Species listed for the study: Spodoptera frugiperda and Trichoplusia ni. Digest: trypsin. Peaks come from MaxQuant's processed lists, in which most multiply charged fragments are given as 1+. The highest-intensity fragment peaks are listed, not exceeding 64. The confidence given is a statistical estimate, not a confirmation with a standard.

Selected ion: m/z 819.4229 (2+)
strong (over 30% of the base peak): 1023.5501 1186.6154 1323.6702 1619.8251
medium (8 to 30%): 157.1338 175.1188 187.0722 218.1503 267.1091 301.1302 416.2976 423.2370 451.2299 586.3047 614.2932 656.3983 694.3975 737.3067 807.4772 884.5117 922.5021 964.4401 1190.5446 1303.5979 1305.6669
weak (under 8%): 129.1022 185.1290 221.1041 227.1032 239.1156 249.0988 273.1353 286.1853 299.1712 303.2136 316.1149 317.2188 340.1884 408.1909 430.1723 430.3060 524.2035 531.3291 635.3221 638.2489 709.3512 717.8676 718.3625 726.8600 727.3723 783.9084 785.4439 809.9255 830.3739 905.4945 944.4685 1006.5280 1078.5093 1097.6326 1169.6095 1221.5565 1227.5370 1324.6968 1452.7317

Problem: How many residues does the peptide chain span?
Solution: The peptide has 15 residues.

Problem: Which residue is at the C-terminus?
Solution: That is lysine (K).

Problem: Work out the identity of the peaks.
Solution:
ion	m/z
y2 +AK	218.15
y3 +V	317.22
y4 +I	430.31
y6 +PE	656.40
y7 +E	785.44
y8 +V	884.51
y10 +NV	1097.63
y1-H2O	129.10
b5-NH3	524.20
b6-NH3	638.25
b7-NH3	737.31
b9-H2O	964.44
b11-H2O	1190.54

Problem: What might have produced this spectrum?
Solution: QPGEENVVEPEIVAK
Match confidence: confident
Probable second peptide in the scan: ALEHYTDLYDIKR [z=2] - y1 175.12, b2 185.13, y2 303.21, y3 416.30, b4 451.23, y4 531.33, b5 614.29, y6 807.48, b7 830.37, y7 922.50, y8 1023.55, y9 1186.62, y10 1323.67